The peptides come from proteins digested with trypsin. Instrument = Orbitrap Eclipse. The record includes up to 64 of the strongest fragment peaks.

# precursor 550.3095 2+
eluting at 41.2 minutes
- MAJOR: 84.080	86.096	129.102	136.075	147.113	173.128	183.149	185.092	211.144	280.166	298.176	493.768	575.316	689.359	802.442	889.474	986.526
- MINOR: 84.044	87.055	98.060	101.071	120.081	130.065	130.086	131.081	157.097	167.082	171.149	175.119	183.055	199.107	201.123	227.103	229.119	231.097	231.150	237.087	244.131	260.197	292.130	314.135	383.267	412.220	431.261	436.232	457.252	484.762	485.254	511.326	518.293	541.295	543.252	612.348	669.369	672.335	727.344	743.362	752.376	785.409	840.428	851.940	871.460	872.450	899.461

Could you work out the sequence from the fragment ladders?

Precursor record: m/z 550.3095 | charge 2+ | neutral mass 1098.604 Da.

Take water plus a proton (19.018) as the start and read the y series from the C-terminus:
y1 147.113: +128.095 = K
y2 260.197: +113.084 = L/I
y4 431.261: +171.064 = a gap that fits G + N (order open)
y5 518.293: +87.032 = S
y6 575.316: +57.023 = G
y7 689.359: +114.043 = N
y8 802.442: +113.083 = L/I
y9 889.474: +87.032 = S
y10 986.526: +97.052 = P
Final y -> MH+: 113.09 = L/I

The b series goes from the N-terminus, and its starting value is a proton (1.007):
b2 211.144: +210.137 = a gap that fits L/I + P (order open)
b3 298.176: +87.032 = S
b 840.428: +542.252 = a gap that this step does not resolve
Remaining mass between the last b ion and MH+ - H2O: 241.17 = a gap that fits K + L/I (order open)

Sequence with mass gaps: LPSLNGS{171.064}LK. Any L could be I.

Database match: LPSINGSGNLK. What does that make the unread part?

The gap of 171.064 is GN, calculated 171.064.
Its calculated mass is 1098.603 Da, and the precursor gives 1098.604.

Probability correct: 99%
Fragment matches: K-NH3 immonium at 84.080 | L/I immonium at 86.096 | N immonium at 87.055 | y1-H2O at 129.102 | y1-NH3 at 130.086 | y1 at 147.113 | PS-CO internal at 157.097 | PS-H2O internal at 167.082 | SI-CO internal at 173.128 | a2 at 183.149 | PS internal at 185.092 | SI internal at 201.123 | b2 at 211.144 | y2 at 260.197 | b3-H2O at 280.166 | b3 at 298.176 | PSIN internal at 412.220 | y4 at 431.261 | y9-H2O++ at 436.232 | y10-H2O++ at 484.762 | y10-NH3++ at 485.254 | y10++ at 493.768 | y5 at 518.293 | y6 at 575.316 | y7-NH3 at 672.335 | y7 at 689.359 | y8-NH3 at 785.409 | y8 at 802.442 | b9 at 840.428 | y9-H2O at 871.460 | y9-NH3 at 872.450 | y9 at 889.474 | y10 at 986.526